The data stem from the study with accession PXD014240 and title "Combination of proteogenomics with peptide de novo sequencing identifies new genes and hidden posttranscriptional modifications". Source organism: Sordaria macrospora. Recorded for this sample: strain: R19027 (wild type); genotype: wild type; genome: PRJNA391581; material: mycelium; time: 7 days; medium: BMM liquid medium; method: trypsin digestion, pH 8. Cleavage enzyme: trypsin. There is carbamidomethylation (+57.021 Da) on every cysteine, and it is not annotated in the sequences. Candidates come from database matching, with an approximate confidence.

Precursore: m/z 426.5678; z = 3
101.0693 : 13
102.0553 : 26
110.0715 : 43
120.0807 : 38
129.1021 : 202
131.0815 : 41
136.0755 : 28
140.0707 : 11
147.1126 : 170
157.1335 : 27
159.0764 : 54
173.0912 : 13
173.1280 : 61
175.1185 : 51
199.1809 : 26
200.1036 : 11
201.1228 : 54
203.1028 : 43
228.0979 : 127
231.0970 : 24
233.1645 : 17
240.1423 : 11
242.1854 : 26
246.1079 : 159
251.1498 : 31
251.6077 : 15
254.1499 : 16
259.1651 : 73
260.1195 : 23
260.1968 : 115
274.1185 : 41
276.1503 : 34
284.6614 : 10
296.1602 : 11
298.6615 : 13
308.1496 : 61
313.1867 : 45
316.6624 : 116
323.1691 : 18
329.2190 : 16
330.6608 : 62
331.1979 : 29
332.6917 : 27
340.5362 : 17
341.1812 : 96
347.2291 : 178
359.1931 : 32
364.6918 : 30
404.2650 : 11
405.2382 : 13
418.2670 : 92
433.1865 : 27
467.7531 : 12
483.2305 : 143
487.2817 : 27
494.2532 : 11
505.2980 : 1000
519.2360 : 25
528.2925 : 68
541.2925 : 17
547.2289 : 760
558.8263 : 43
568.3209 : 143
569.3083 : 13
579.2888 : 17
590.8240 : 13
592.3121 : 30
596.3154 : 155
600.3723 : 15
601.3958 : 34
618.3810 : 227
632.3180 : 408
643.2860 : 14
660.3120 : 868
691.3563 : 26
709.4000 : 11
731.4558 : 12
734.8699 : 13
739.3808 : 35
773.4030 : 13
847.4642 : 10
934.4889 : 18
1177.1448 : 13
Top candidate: M[+15.9949]RENLISASLK
How sure: 99%
Calculated monoisotopic mass: 1276.6809 Da
Error: +0.5 ppm
Explained intensity: 76%
Bond coverage: 8 of 10
Protein match: Dihydroneopterin aldolase/epimerase domain-containing protein (SMACR_04808, A0A8S8ZRG6)
Position in protein: 178-188
Species: Sordaria macrospora
Residues the ladder does not order: M1-E3
Fragment assignments: 505.30 is y5; 660.31 is b5; 547.23 is b4; 632.32 is a5; 618.38 is y6; 129.10 is y1-H2O; 347.23 is y3; 147.11 is y1; 246.11 is internal SAS; 596.32 is b5-CH4SO; 483.23 is b4-CH4SO; 228.10 is internal SAS-H2O; 260.20 is y2; 418.27 is y4; 330.66 is b5 2+; 201.12 is y4-NH3 2+; 159.08 is internal SA; 131.08 is internal SA-CO; 274.12 is b4 2+; 276.15 is a2; 359.19 is internal ISAS; 433.19 is b3; 102.06 is imm(E); 242.19 is y2-H2O; 519.24 is a4; 329.22 is y3-H2O; 600.37 is y6-H2O; 643.29 is b5-NH3; 773.40 is b6; 709.40 is b6-CH4SO